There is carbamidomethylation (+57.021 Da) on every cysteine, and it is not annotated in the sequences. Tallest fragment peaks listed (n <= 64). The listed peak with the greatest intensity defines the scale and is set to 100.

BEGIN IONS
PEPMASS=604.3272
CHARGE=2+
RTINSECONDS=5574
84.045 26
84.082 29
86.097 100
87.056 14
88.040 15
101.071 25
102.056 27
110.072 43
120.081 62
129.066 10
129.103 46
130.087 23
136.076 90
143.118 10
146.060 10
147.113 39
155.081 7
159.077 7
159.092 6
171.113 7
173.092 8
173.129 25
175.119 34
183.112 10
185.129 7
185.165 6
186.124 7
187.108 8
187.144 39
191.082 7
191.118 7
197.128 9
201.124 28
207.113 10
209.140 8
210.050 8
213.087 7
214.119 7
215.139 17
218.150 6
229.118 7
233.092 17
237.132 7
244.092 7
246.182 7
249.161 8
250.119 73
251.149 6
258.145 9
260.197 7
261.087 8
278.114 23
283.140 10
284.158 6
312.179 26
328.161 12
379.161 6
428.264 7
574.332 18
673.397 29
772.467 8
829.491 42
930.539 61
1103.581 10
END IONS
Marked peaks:
- 86.10: imm(L/I)
- 136.08: imm(Y)
- 250.12: a2
- 930.54: y9
- 829.49: y8
- 187.14: int(LT-CO)
- 175.12: y1
- 673.40: y6
- 278.11: b2
- 574.33: y5
- 215.14: int(LT)
- 87.06: a1
- 258.15: int(TGV)
- 197.13: int(LT-H2O)
- 772.47: y7
- 261.09: b2-NH3
- 159.08: int(TG)
- 186.12: int(VN-CO)
- 214.12: int(VN)
- 185.13: int(AL)
- 379.16: b3
Ranking:
1) NYTGVVNALTR, 99%
Modified residues: none
Monoisotopic mass: 1206.6357 Da
Error: +3.4 ppm
Intensity explained: 48%
Bond coverage: 6 of 10
Protein: Mitochondrial 2-oxoglutarate/malate carrier protein (misc-1, P90992)
Residues: 146-156
Neutral mass: 1206.640 Da
Order taken from the database: N1-Y2, N7-T10

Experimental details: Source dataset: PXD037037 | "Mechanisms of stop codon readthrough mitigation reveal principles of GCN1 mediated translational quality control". Species listed for the study: Caenorhabditis elegans and Homo sapiens. Protein cleavage by trypsin. Instrument: Q Exactive HF; fragmentation: HCD.